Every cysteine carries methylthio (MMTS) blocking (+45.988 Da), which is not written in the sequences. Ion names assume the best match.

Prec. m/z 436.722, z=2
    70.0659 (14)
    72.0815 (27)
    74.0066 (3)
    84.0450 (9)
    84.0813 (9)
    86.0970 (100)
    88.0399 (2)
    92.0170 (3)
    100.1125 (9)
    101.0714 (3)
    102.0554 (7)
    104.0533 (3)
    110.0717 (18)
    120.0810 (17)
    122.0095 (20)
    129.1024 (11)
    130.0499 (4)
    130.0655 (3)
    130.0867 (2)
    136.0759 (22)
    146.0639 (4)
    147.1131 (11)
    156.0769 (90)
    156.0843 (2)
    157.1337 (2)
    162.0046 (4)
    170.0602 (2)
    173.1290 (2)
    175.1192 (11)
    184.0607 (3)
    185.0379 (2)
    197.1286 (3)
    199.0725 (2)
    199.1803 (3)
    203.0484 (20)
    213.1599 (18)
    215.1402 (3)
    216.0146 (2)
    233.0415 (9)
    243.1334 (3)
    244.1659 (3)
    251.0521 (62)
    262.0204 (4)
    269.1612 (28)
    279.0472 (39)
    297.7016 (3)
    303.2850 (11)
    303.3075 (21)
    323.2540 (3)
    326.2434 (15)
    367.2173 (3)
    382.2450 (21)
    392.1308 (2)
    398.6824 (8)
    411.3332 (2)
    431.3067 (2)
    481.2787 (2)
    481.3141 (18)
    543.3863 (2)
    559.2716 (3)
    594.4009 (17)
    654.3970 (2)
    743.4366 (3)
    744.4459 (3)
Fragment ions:
y1 +H	156.08
y2 +I	269.16
y3 +L	382.25
y4 +V	481.31
y5 +L	594.40
y5++	297.70
b2 +CE	279.05
b3 +L	392.13
a1	122.01
a2	251.05
int. LV	213.16
int. EL-CO	215.14
int. EL	243.13
int. LVL	326.24
immonium V	72.08
immonium E-H2O	84.05
immonium L/I	86.10
immonium E	102.06
immonium H	110.07
Putative peptide: CELVLIH
Reliability: fairly confident
Modified residues: only the fixed ones; Monoisotopic mass: 871.4296 Da; Share of listed intensity explained: 65%; Backbone bonds with an ion: 5 of 6; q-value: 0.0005; Organism: Mus musculus; Observed mass: 871.429 Da; Order not shown by the fragments: C1-E2

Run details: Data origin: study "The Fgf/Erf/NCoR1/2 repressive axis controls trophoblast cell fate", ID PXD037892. Sample species: Mus musculus. Sample details: strain: TSGFP trophoblast stem cell line; material: trophoblast stem cells; genotype: Tbl1x-3xFlag overexpression; treatment: PD0325901; dose: 3 µM; extract: anti-FLAG co-immunoprecipitation of nuclear extract, on-bead digest; method: Q Exactive HF. Protease for the digest: trypsin. The fragmentation method was HCD.